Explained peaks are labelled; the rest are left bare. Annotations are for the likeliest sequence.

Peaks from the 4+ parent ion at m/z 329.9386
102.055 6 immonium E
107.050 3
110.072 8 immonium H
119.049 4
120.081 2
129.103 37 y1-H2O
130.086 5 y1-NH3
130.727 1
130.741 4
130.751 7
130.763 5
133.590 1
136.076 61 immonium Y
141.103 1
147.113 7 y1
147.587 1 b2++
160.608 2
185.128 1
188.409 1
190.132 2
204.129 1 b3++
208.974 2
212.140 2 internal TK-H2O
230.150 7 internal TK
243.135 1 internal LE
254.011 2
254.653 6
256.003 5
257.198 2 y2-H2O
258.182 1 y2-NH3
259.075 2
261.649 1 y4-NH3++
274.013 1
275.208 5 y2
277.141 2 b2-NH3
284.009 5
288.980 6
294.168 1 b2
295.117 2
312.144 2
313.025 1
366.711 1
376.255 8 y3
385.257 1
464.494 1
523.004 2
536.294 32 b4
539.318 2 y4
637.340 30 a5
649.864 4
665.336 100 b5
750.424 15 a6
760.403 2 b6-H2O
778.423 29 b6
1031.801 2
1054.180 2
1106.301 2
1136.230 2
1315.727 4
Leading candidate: HRLEELYTKK (prob. 99%)
Mods: none | Elemental formula: C59H97N17O17 | Explained intensity: 81% | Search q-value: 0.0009 | Taxon: Homo sapiens | Observed mass: 1315.725 Da

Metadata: Origin (species): Homo sapiens. Recorded for this sample: material: ovarian tumor tissue; clinical group: high-grade serous ovarian carcinoma; extract: MHC class I immunoprecipitated peptides (W6/32). There was no protease digestion in this experiment. The instrument in this experiment was Q Exactive HF.